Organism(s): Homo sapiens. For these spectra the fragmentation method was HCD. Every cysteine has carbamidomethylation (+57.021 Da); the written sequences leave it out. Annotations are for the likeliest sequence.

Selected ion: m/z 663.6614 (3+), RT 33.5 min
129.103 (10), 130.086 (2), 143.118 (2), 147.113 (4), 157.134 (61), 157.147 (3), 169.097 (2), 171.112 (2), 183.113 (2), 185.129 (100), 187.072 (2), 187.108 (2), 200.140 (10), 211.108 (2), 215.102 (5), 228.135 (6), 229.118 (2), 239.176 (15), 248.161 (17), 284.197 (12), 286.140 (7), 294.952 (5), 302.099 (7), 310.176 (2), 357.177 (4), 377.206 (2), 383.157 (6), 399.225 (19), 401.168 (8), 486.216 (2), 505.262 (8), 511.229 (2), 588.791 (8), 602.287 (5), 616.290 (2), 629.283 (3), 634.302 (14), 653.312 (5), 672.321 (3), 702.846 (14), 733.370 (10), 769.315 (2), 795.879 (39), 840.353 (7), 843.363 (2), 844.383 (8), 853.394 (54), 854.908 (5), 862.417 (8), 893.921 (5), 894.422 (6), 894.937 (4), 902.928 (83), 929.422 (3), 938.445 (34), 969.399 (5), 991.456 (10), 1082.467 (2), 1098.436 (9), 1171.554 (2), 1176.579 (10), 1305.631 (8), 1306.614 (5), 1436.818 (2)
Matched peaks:
| m/z | ion |
|---|---|
| 147.11 | y1 +K |
| 248.16 | y2 +T |
| 377.21 | y3 +E |
| 505.26 | y4 +Q |
| 634.30 | y5 +E |
| 733.37 | y6 +V |
| 862.42 | y7 +E |
| 991.46 | y8 +E |
| 1176.58 | y10 +GK |
| 588.79 | y10++ |
| 653.31 | y11++ +E |
| 702.85 | y12++ +V |
| 795.88 | y14++ +GE |
| 853.39 | y15++ +N(deam) |
| 902.93 | y16++ +V |
| 602.29 | y16+++ |
| 938.45 | y17++ +A |
| 185.13 | b2 +IA |
| 284.20 | b3 +V |
| 399.23 | b4 +N(deam) |
| 129.10 | y1-H2O |
| 130.09 | y1-NH3 |
| 616.29 | y5-H2O |
| 844.38 | y15-H2O++ |
| 893.92 | y16-H2O++ |
| 157.13 | a2 |
| 143.12 | int(AV-CO) |
| 171.11 | int(AV) |
| 187.07 | int(GE) |
| 187.11 | int(VN(deam)-CO) |
| 211.11 | int(EV-H2O) |
| 215.10 | int(VN(deam)) |
| 229.12 | int(EV) |
| 286.14 | int(AVN(deam)) |
| 302.10 | int(N(deam)GE) |
| 357.18 | int(VEQ) |
| 401.17 | int(VN(deam)GE) |
| 486.22 | int(EVEQ) |
| 894.42 | y16-H2O++ isotope |
Proposed sequence: IAVN(deam)GEVEGKEEVEQETK - high, 99%
Matched intensity: 84% | From protein: Neurofilament medium polypeptide (NEFM, P07197)